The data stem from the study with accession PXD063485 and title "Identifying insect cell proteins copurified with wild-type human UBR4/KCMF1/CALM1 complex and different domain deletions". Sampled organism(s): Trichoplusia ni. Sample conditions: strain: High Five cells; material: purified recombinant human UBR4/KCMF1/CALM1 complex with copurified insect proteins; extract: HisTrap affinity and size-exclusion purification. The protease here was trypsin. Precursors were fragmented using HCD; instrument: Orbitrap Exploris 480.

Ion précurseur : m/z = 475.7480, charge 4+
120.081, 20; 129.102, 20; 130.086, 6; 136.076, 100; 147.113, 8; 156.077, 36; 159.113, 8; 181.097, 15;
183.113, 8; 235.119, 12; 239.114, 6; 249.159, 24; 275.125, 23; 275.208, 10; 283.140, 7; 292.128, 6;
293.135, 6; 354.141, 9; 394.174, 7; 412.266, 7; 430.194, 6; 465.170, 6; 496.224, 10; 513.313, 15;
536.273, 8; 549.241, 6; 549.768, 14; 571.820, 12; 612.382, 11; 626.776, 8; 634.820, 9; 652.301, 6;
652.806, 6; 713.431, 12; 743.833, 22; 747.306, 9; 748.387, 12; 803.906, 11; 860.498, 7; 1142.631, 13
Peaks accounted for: 147.113: y(1) +K; 275.208: y(2) +K; 412.266: y(3) +H; 513.313: y(4) +T; 612.382: y(5) +V; 713.431: y(6) +T; 860.498: y(7) +F; 1142.631: y(10) +PGQ; 571.820: y(10)++; 748.387: y(13)++ +TDH; 129.102: y(1)-H2O; 130.086: y(1)-NH3; 803.906: y(14)-NH3++; 249.159: a(2); 235.119: internal HP; 239.114: internal TH; 283.140: internal PGQ; 292.128: internal YQ; 354.141: internal TDH; 120.081: Imm-F; 136.076: Imm-Y
Best hit: IYQTDHPGQFTVTHKK (almost certain)
Chemical formula: C86H130N24O25
Calculated mass: 1898.9639 Da
Precursor mass error: -0.5 ppm
Share of listed intensity explained: 60%
Backbone bonds with an ion: 9 of 15
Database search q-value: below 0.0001
Protein: Zinc finger MYM-type protein 3 isoform X1 (LOC113499467, A0A7E5W553)
Precursor neutral mass: 1898.963 Da